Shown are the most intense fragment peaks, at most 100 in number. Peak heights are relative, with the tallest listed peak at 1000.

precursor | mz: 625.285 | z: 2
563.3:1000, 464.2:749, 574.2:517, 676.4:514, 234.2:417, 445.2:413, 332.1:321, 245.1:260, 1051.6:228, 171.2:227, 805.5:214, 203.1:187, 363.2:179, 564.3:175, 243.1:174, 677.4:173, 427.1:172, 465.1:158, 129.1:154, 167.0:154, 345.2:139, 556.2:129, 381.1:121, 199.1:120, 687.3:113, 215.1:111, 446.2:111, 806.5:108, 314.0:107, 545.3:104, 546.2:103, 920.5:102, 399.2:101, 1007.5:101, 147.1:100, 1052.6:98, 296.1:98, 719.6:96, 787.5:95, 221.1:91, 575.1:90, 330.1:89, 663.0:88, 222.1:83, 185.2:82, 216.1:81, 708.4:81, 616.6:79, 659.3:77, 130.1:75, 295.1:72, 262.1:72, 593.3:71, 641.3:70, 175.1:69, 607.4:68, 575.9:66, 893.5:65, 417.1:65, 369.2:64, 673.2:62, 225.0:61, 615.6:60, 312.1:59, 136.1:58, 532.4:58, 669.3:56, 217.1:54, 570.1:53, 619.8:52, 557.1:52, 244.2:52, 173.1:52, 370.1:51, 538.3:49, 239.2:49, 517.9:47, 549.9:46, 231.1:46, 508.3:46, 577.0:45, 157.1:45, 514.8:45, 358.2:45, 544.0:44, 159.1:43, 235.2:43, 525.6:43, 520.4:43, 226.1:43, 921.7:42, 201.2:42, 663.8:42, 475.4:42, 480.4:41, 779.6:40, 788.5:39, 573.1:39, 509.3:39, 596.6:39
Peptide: (pyro)-QMSDEIVTESK (99%)
Calculated monoisotopic mass: 1248.5544 Da; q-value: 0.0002; Residues whose order the peaks leave open: Q1-M2
Fragment ions: {"y1": 147.1, "y2": 234.2, "y3": 363.2, "y4": 464.2, "y5": 563.3, "y6": 676.4, "y7": 805.5, "y8": 920.5, "y9": 1007.5, "b2": 243.1, "b3": 330.1, "b4": 445.2, "b5": 574.2, "b6": 687.3, "y1-H2O": 129.1, "y3-H2O": 345.2, "y5-H2O": 545.3, "y7-H2O": 787.5, "b2-H2O": 225.0, "b3-H2O": 312.1, "b4-H2O": 427.1, "b5-H2O": 556.2, "b6-H2O": 669.3, "a2": 215.1, "a4": 417.1, "b4 isotope": 446.2, "y4 isotope": 465.1, "b5-H2O isotope": 557.1, "y5 isotope": 564.3, "b5 isotope": 575.1, "y6 isotope": 677.4, "y7 isotope": 806.5, "y8 isotope": 921.7}

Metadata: Sample conditions: organism: Ruminiclostridium cellulolyticum + Desulfovibrio vulgaris + Methanospirillum hungatei + Methanosaeta concilii; strain: H10 + Hildenborough + JF-1 + GP6; material: cells (quad-culture cell pellet); medium: modified VM medium with 10 g/L cellulose. Proteins were cut into peptides with trypsin. Mass spectrometer LTQ Orbitrap Elite, fragmentation HCD. Fragment m/z values are accurate only to about 0.5.